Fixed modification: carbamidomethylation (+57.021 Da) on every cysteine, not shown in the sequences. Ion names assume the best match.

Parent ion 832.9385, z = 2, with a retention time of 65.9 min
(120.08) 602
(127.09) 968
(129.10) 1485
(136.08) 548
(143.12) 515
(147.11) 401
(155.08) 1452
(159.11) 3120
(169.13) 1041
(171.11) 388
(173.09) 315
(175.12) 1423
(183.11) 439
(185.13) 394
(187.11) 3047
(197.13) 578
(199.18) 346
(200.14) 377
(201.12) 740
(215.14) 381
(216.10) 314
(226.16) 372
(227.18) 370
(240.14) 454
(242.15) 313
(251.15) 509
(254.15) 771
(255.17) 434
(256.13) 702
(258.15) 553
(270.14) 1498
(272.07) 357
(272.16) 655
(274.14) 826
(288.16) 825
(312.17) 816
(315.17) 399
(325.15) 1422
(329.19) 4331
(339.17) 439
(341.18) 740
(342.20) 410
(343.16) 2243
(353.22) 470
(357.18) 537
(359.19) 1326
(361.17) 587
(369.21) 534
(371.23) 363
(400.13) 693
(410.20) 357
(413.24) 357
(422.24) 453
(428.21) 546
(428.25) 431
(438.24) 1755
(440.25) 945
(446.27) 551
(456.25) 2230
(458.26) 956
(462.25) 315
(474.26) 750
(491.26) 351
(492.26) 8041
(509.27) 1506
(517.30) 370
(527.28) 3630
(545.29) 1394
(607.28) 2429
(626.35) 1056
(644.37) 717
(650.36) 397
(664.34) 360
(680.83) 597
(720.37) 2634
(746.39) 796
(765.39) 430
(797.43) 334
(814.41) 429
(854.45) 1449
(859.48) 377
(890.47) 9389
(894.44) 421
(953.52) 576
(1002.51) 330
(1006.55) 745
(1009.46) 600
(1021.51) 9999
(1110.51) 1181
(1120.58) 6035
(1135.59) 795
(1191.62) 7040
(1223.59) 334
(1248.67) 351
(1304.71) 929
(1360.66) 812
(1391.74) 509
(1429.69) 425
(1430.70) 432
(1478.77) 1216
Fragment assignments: y1 +R at 175.12, y3 +PG at 329.19, y4 +Y at 492.26, y5 +D at 607.28, y6 +I at 720.37, y8 +GL at 890.47, y9 +M at 1021.51, y10 +V at 1120.58, y11 +A at 1191.62, y12 +L at 1304.71, y13 +S at 1391.74, y14 +S at 1478.77, b2 +SV at 187.11, b3 +S at 274.14, b4 +S at 361.17, b5 +L at 474.26, b6 +A at 545.29, b7 +V at 644.37, y3-NH3 at 312.17, b3-H2O at 256.13, b4-H2O at 343.16, b5-H2O at 456.25, b6-H2O at 527.28, b7-H2O at 626.35, b9-H2O at 814.41, a2 at 159.11, a5 at 446.27, a6 at 517.30, PG-CO internal at 127.09, AV-CO internal at 143.12, PG internal at 155.08, AV internal at 171.11, SL-H2O internal at 183.11, LA internal at 185.13, LI-CO internal at 199.18, SL internal at 201.12, LI internal at 227.18, SLA-H2O internal at 254.15, SSL-H2O internal at 270.14, SLA internal at 272.16, SSL internal at 288.16, LID internal at 342.20, SSLA internal at 359.19, SLAV internal at 371.23, imm(Y) at 136.08
Likeliest peptide: SVSSLAVMGLIDYPGR (prob. 99%)
PTMs: none; Explained intensity: 73%; Source protein: ABC-type dipeptide transporter (dppD, A0A6L9JQ09); Residues: 47-62; Taxon: Photorhabdus laumondii; Neutral mass: 1663.862 Da

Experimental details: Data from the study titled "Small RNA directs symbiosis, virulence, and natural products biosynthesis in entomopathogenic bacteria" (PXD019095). Organism(s): Photorhabdus laumondii. Proteolysis was carried out with trypsin. Acquired on Q Exactive.